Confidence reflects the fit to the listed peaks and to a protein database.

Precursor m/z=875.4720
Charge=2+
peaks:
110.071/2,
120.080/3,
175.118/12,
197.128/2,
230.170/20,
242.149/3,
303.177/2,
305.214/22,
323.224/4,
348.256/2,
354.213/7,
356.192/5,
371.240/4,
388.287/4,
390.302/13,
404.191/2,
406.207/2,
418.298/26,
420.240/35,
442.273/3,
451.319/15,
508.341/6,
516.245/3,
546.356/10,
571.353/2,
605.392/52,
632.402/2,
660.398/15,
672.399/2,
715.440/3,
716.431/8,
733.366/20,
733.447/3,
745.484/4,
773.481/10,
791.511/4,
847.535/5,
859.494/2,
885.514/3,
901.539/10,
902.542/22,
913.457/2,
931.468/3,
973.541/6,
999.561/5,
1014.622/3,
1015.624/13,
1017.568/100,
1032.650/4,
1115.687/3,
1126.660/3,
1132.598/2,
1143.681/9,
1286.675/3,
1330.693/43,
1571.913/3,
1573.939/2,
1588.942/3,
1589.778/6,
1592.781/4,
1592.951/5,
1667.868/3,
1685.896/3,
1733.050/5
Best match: [TMTpro]-DPTDPTFTSLPVR
Conf.: near certain, 99%
Modified residues: a TMTpro tag on the N-terminus; Calculated mass: 1748.9270 Da; Matched intensity: 43%; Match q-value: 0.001; Species: Mus musculus; Precursor neutral mass: 1748.929 Da; Order taken from the database: P2-T3, P5-T6, S9-L10, P11-V12
Assigned peaks: Imm-F 120.080, y1 175.118, intact tag 305.214, y3-NH3 354.213, y3 371.240, b1 420.240, y5 571.353, y6 672.399, b4 733.366, b6-H2O 913.457, b6 931.468, y9-H2O 999.561, y9 1017.568, y10 1132.598, y12 1330.693

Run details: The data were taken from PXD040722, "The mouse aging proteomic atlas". The sample was obtained from Mus musculus. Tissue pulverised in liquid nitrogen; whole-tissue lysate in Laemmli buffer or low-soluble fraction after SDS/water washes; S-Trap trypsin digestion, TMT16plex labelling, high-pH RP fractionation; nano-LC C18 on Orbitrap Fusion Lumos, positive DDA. Conditions of this sample: strain: C57BL/6J; genotype: wild type; mixed in run: ages 6, 15, 24 and 30 months. Digestion protease: trypsin. Measured on Orbitrap Fusion Lumos.